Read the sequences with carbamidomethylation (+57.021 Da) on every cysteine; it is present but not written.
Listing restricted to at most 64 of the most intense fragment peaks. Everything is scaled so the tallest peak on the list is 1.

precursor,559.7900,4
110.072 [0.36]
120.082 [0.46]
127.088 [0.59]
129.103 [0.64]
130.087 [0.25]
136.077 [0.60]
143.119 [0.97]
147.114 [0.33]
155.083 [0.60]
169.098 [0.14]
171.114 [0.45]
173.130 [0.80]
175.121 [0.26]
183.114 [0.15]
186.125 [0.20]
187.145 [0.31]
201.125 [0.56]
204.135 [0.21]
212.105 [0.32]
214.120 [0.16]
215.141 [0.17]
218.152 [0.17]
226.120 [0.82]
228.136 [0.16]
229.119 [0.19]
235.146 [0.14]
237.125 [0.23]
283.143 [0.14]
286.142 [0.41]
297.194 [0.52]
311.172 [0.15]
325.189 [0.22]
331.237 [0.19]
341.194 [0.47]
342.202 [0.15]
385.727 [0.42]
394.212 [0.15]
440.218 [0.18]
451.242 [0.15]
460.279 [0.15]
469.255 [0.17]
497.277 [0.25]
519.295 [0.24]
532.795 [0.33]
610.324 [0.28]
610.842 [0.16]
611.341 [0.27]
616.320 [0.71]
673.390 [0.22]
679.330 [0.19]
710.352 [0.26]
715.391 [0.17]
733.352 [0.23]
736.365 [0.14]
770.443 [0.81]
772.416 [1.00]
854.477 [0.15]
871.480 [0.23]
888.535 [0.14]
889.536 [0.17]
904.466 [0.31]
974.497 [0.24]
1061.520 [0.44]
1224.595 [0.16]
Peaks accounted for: y1 = 147.114 | y2 = 204.135 | y3 = 341.194 | y4 = 469.255 | y5 = 616.320 | y6 = 715.391 | y7 = 772.416 | y8 = 871.480 | y1-H2O = 129.103 | y1-NH3 = 130.087 | y2-H2O = 186.125 | y4-H2O = 451.242 | y13-H2O^2 = 733.352 | int(GID) = 286.142 | int(IDL) = 342.202 | imm(H) = 110.072 | imm(F) = 120.082 | imm(Y) = 136.077
Match: IAIGIDLGTTYSCVGVFQHGK (90%)
Modifications: only the fixed ones
Error: -2.2 ppm
Bonds covered: 8 of 20
Protein match: Heat shock 70 kDa protein 1-like (HSPA1L, P34931)
Taxon: Homo sapiens
Stretches of unproven order: I1-C13

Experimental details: Organism: Homo sapiens. Fragmentation was done with HCD.